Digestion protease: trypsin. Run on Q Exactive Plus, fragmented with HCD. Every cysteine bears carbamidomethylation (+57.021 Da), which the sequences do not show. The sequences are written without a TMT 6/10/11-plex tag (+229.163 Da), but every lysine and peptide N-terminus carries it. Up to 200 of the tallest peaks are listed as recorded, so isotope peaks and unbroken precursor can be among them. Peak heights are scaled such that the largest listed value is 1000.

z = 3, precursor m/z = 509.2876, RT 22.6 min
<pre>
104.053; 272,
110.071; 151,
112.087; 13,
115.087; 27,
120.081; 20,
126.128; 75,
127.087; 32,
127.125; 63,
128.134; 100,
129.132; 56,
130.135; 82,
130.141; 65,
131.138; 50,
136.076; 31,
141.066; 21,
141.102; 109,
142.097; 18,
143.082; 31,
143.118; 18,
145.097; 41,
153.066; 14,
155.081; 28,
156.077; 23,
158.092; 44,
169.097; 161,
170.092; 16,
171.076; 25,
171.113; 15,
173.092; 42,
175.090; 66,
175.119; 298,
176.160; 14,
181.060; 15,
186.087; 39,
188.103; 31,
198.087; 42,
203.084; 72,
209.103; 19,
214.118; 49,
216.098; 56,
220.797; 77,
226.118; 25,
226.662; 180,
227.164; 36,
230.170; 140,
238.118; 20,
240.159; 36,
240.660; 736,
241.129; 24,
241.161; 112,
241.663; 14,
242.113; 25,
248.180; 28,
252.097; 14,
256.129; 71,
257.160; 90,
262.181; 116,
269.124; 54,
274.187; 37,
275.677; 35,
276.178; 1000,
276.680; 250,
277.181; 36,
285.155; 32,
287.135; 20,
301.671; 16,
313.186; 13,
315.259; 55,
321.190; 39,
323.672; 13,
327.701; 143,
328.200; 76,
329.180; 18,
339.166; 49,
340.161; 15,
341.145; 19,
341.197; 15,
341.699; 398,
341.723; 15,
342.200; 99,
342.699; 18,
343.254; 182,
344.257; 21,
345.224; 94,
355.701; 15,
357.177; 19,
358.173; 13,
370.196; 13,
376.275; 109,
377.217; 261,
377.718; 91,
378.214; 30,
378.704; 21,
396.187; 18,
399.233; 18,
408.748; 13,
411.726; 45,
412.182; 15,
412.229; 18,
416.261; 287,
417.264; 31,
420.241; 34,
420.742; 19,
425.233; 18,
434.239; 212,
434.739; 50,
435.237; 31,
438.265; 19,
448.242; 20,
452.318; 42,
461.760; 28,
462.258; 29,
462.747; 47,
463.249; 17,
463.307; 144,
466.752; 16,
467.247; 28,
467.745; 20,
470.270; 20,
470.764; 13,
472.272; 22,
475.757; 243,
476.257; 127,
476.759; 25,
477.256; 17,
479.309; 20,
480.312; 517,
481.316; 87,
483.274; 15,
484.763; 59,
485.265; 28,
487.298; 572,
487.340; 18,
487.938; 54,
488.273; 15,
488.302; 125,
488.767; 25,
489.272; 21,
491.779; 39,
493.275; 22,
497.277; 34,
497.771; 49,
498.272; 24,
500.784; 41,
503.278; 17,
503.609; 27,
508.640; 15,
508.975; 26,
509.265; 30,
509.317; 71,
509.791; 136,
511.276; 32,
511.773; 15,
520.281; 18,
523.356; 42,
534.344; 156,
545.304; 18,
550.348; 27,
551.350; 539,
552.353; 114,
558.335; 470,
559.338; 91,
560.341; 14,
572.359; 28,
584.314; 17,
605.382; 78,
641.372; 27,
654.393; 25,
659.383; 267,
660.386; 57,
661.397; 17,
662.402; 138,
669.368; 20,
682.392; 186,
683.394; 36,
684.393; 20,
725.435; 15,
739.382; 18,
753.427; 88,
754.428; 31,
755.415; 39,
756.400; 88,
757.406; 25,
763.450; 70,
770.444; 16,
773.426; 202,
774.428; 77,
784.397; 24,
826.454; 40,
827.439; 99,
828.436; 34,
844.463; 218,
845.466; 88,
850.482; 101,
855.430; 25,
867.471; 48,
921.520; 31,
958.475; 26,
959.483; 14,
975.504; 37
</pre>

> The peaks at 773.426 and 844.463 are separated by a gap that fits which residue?
Delta = 71.037; match: alanine (A) (residue mass 71.037).

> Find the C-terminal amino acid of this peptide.
Arginine, R.

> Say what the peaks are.
b3^2+	276.178
b2^2+	240.660
y5	487.298
b3	551.350
b2	480.312
y6	558.335
b4^2+	341.699
y1	175.119
y4	416.261
imm. M	104.053
y7	659.383
b5^2+	377.217
b3^2+ iso1	276.680
b7-H2O^2+	475.757
y9	844.463
b6^2+	434.239
y8	773.426
b4	682.392
b1	343.254
imm. H	110.071
tag ion	230.170
b7-H2O^2+ iso1	476.257
b3 iso1	552.353
b2^2+ iso1	241.161
reporter ion	128.134
b4^2+ iso1	342.200
y9-NH3	827.439
y3	345.224
y6 iso1	559.338
b5^2+ iso1	377.718
y2-NH3	257.160
y9 iso1	845.466
b5	753.427
y8-NH3	756.400
b2 iso1	481.316
reporter ion	130.135
y8 iso1	774.428
reporter ion	126.128
internal AM	203.084
internal AM-CO	175.090
reporter ion	130.141
reporter ion	127.125
b7^2+	484.763
y7 iso1	660.386
reporter ion	129.132
internal NT	216.098
a1	315.259
internal ANT-H2O	269.124
b6^2+ iso1	434.739
reporter ion	131.138
internal AAA	214.118
b6	867.471
y1-NH3	158.092
a2	452.318
internal NT-H2O	198.087
a3	523.356
internal TA	173.092
internal TA-CO	145.097
y9-H2O	826.454
internal AN	186.087
y8-H2O	755.415
y7-H2O^2+	321.190
y2	274.187
y10	975.504
b4 iso1	683.394
b3^2+ iso2	277.181
y9-NH3 iso1	828.436
b8-H2O^2+	511.276
internal AAAA	285.155
b6^2+ iso2	435.237
b5 iso1	754.428
y4 iso1	417.264
internal AA	143.082
internal NT-CO	188.103
y8-H2O^2+	378.214
b7^2+ iso1	485.265
internal TA-H2O	155.081
y7-H2O	641.372
internal AA-CO	115.087
precursor-NH3^3+	503.609
y10-NH3	958.475
y8-NH3 iso1	757.406
a4	654.393
b7-H2O^2+ iso2	476.759
y8-NH3^2+	378.704
b1 iso1	344.257
y5-NH3	470.270
b4 iso2	684.393
internal ANT	287.135
internal HA	209.103
y4-NH3	399.233
b6-H2O^2+	425.233
b4^2+ iso2	342.699
internal AV-CO	143.118
b8^2+	520.281
precursor-H2O^3+	503.278
internal AV	171.113
a5	725.435
b8-H2O^2+ iso1	511.773
y6 iso2	560.341
b2^2+ iso2	241.663
y10-NH3 iso1	959.483
internal AAAV	313.186
internal ANTA	358.173
imm. R-NH3	112.087

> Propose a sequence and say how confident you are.
IHAMANTAAAAVR (confidence 99%)

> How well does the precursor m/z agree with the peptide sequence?
The theoretical value, m/z 509.2872, yields a relative error of +0.8 ppm.

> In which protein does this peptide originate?
NAD(P)H:quinone oxidoreductase (wrbA, A0ABX6NCL7), residues 14 to 26; it is shared, with other genes numbering 1.

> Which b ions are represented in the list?
b1, b2, b3, b4, b5, b6, b7 and b8.

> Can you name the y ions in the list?
y1, y2, y3, y4, y5, y6, y7, y8, y9 and y10.